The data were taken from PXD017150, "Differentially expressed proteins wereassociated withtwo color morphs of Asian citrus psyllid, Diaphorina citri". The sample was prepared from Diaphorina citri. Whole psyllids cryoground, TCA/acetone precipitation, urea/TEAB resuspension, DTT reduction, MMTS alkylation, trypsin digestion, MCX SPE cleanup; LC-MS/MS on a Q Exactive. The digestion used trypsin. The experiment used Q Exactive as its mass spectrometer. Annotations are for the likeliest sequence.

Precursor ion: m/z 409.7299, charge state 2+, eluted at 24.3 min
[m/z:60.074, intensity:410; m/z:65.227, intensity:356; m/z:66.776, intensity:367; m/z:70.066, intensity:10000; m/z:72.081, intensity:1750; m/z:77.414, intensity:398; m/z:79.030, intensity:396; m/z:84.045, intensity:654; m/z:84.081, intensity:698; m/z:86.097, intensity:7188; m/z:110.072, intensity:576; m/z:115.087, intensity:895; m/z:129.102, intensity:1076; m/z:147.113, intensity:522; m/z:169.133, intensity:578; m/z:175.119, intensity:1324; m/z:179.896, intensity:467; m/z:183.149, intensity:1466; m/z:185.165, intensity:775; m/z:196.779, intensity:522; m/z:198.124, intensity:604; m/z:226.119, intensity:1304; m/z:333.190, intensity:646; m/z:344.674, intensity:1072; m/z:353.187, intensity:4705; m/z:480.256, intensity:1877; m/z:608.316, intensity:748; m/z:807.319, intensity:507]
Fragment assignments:
  175.119 y1 +R
  333.190 y3 +TG
  480.256 y4 +F
  608.316 y5 +Q
  353.187 y6^2+ +P
  344.674 y6-NH3^2+
  183.149 a2
  198.124 int PQ-CO
  226.119 int PQ
  70.066 imm. P
  84.045 imm. Q-NH3
  86.097 imm. L/I
ID: LPQFTGR, confident
PTMs: none; Calculated monoisotopic mass: 817.4446 Da; Explained intensity: 75%; Source protein: Phosphoglucomutase (LOC103506078, A0A1S4E7N2); Residues: 255-261; Taxon: Diaphorina citri; Observed mass: 817.445 Da; Stretches of unproven order: T5-G6